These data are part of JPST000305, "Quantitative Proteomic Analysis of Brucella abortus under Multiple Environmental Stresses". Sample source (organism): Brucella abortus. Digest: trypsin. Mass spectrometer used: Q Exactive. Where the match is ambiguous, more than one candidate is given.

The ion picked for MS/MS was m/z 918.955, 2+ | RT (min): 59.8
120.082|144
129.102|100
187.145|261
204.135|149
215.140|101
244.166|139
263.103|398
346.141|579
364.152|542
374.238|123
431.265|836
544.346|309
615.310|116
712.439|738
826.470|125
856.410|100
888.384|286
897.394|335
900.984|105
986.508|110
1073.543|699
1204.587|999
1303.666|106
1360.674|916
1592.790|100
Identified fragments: y2 +GK at 204.135 | y4 +GL at 374.238 | y5 +G at 431.265 | y6 +I at 544.346 | y8 +PA at 712.439 | y9 +N at 826.470 | y10 +C(+57.02) at 986.508 | y11 +S at 1073.543 | y12 +M at 1204.587 | y13 +V at 1303.666 | y14 +G at 1360.674 | b2 +FD at 263.103 | b3 +T at 364.152 | y1-H2O at 129.102 | b3-H2O at 346.141 | b6-H2O at 615.310 | internal-TI-CO at 187.145 | internal-TI at 215.140 | F immonium at 120.082
Rank 1: FDTIGVMSC(+57.02)NPAIGGLGK
Probability: 0.99
Close rivals: none
Modifications: carbamidomethylation on C9; Chemical formula: C79H129N21O25S2; Monoisotopic mass: 1835.8910 Da; Bond coverage: 13 of 17; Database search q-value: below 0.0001; From protein: tRNA uridine 5-carboxymethylaminomethyl modification enzyme MnmG (mnmG, Q57AJ7); Residues: 41-58; Organism: Brucella abortus; Measured neutral mass: 1835.895 Da; Stretches of unproven order: F1-D2, P11-A12, G15-L16, G17-K18